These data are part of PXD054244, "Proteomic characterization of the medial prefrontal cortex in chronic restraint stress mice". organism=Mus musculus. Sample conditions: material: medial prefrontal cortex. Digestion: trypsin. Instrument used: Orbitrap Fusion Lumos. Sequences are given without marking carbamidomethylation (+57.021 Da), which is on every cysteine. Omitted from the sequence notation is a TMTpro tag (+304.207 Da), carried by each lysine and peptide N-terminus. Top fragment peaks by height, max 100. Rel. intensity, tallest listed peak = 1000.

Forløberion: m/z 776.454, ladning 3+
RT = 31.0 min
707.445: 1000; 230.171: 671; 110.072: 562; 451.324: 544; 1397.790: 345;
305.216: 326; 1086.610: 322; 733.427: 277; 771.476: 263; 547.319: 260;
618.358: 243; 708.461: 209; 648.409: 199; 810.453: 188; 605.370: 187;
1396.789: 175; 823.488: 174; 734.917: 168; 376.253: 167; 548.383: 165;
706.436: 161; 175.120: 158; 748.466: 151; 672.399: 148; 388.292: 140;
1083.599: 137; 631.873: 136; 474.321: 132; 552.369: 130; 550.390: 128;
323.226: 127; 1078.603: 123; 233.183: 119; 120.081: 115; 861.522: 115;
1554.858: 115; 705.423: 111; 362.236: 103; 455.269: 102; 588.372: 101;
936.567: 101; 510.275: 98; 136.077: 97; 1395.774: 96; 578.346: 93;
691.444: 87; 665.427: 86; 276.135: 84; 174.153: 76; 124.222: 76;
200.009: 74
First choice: AGNAPKDEIDSAVK
Assignment confidence: confident
Modified residues: only the fixed ones | Molecular formula: C83[13C]21H174N20[15N]6O32 | Matched intensity: 25% | Bonds covered: 9 of 13 | Source protein: Tryptophan--tRNA ligase, cytoplasmic (Wars1, P32921) | Location: 32-45 | Organism: Mus musculus | Observed mass: 2326.340 Da | Residues whose order the peaks leave open: G2-N3, P5-D7, S11-A12
Fragment annotation:
451.32,y1 +K
550.39,y2 +V
708.46,y4 +SA
823.49,y5 +D
936.57,y6 +I
376.25,b1 +A
547.32,b3 +GN
618.36,b4 +A
631.87,b7 2+ +PKD
810.45,b10 2+ +EID
305.22,cleaved tag